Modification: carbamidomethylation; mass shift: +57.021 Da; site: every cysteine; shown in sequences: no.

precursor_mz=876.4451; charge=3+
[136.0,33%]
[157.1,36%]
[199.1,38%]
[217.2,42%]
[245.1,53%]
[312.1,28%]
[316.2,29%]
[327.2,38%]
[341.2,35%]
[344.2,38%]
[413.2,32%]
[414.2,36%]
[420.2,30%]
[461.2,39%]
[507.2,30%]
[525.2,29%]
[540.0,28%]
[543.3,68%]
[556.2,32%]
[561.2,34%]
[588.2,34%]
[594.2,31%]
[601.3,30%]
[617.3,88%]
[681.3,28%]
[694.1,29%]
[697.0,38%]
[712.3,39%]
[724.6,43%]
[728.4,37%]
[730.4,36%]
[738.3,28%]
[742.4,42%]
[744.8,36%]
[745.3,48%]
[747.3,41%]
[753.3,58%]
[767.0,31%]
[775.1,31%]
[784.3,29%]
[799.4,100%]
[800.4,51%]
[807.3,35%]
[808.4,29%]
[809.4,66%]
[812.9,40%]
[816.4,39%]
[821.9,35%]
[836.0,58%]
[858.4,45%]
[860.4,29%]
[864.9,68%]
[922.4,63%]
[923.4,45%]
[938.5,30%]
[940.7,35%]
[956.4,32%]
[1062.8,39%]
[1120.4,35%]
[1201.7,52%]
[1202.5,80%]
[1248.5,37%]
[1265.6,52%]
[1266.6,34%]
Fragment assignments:
| m/z | ion |
|---|---|
| 199.1 | b(2) |
| 594.2 | y(5) |
| 681.3 | y(6) |
| 730.4 | b(14)(2+) |
| 809.4 | y(7) |
| 922.4 | y(8) |
| 923.4 | y(8) M+1 |
| 1265.6 | y(11) |
| 1266.6 | y(11) M+1 |
Shortlist:
1) VVGELFGSGQM(+15.99)QLPFVLQSAQTM(+15.99)K [good, 90%]
Elemental formula: C116H187N29O36S2 | Monoisotopic mass: 2626.3135 Da | Precursor mass error: -0.0 ppm | Matched intensity: 15% | Cleavages seen: 7 of 23 | From protein: Methionine synthase (Tery_1073, Q116Y2) | Measured neutral mass: 2626.313 Da | Residues whose order the peaks leave open: G3-L13, F15-V16, A20-K24

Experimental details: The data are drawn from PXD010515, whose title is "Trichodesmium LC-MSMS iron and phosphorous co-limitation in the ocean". Organism of origin: Trichodesmium erythraeum IMS101. Trichodesmium erythraeum IMS101 was grown under replete, iron-limited, phosphorus-limited and Fe/P co-limited conditions. Cell lines had been selected under 380 or 750 ppm CO2 for about 7 years. The study compares label-free proteomes across nutrient and CO2 treatments with three biological replicates each. The sample: strain: IMS101. Proteolysis: trypsin. Acquisition instrument: Orbitrap Fusion. Low-resolution MS/MS; allow 0.5 m/z on fragment masses.